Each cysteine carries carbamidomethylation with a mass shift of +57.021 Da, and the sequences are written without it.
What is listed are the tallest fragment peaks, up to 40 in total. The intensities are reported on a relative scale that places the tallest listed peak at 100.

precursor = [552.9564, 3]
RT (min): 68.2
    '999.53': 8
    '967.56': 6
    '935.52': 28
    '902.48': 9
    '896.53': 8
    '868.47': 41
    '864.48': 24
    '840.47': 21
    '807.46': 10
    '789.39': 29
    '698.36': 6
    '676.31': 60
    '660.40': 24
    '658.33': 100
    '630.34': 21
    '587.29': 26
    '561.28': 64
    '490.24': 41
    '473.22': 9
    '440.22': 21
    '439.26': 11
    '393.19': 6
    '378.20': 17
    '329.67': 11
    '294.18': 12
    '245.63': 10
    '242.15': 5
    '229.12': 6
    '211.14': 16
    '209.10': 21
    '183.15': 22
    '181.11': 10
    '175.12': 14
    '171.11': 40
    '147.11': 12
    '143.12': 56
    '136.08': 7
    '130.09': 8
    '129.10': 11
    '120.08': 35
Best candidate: RPADFAPLLDAPSMR - high
Molecular formula: C73H117N21O21S
Theoretical neutral mass: 1655.8454 Da
Precursor error: +1.2 ppm
Share of listed intensity explained: 67%
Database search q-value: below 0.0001
Protein match: Fused isobutyryl-CoA mutase (icmF, Q1DA41)
Location: 153-167
Taxon: Myxococcus xanthus
Measured neutral mass: 1655.847 Da
Stretches of unproven order: R1-D4, S13-M14
Peak assignments: 175.12 is y1, 393.19 is y3, 490.24 is y4, 245.63 is y4^2+, 561.28 is y5, 676.31 is y6, 789.39 is y7, 902.48 is y8, 999.53 is y9, 440.22 is b4, 587.29 is b5, 658.33 is b6, 329.67 is b6^2+, 378.20 is b7^2+, 868.47 is b8, 473.22 is y4-17, 630.34 is a6, 840.47 is a8, 183.15 is int(PL-28), 211.14 is int(PL), 229.12 is int(LD), 439.26 is int(PLLD), 120.08 is F immonium

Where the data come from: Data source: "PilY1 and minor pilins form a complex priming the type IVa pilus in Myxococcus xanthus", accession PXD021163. Material from Myxococcus xanthus DK 1622 was analysed. The enzyme used for digestion was trypsin. Run on Q Exactive.